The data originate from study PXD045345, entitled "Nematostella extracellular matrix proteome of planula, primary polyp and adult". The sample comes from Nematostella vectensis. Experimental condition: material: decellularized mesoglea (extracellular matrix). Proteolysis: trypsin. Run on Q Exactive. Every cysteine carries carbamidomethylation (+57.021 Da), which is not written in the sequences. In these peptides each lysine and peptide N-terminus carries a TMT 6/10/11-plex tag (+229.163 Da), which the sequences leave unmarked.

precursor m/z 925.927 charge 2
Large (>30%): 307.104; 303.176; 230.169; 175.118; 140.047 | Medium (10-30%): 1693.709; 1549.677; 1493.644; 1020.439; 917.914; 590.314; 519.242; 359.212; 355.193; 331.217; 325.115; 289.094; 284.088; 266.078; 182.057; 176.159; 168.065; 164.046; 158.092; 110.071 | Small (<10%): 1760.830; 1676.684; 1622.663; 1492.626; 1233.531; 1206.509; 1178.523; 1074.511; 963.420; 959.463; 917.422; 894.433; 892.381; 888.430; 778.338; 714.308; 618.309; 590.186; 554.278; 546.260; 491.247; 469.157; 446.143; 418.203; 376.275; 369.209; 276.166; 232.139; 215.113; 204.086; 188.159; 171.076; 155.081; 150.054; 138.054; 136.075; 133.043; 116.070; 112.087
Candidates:
1) ECVCNAGWVQDAGR | 99%
PTMs: only the fixed ones
Monoisotopic mass: 1849.8402 Da
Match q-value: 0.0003
Organism: Nematostella vectensis
Observed mass: 1849.839 Da
Fragment matches: 303.176 -> y3 | 230.169 -> tag ion | 175.118 -> y1 | 359.212 -> b1 | 519.242 -> b2 | 331.217 -> a1 | 1020.439 -> b7 | 158.092 -> y1-NH3 | 590.314 -> a3 | 133.043 -> C(cam) immonium | 963.420 -> b6 | 892.381 -> b5 | 491.247 -> a2 | 618.309 -> b3 | 888.430 -> y8 | 1233.531 -> y11 | 112.087 -> R-NH3 immonium | 778.338 -> b4 | 1206.509 -> b8 | 1178.523 -> a8 | 232.139 -> y2 | 1492.626 -> y13 | 215.113 -> y2-NH3 | 959.463 -> y9 | 418.203 -> y4 | 546.260 -> y5